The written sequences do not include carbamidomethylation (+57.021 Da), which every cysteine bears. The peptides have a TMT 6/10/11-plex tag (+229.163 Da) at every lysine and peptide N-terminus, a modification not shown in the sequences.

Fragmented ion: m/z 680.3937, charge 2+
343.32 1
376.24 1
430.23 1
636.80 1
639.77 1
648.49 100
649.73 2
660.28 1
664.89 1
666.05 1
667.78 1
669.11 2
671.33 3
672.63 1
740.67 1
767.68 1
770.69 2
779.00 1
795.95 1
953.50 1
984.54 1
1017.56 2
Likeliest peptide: LSM[Oxidation]YLMK
Estimated probability: 55%
Could also be: LSMYLM[Oxidation]K (35%)
Source protein: Sulfide:quinone oxidoreductase, mitochondrial (SQOR, Q9Y6N5)
Position in protein: 412-418
Species: Homo sapiens
Neutral mass: 1358.773 Da
Peak identities for the first candidate: 671.33 -> parent-H2O++, 984.54 -> b6+

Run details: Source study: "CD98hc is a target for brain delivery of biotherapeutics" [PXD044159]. The sample was taken from Homo sapiens. Peptides were produced with trypsin as the protease. Acquisition details: instrument Orbitrap Fusion, fragmentation CID. Fragment m/z values are accurate only to about 0.5.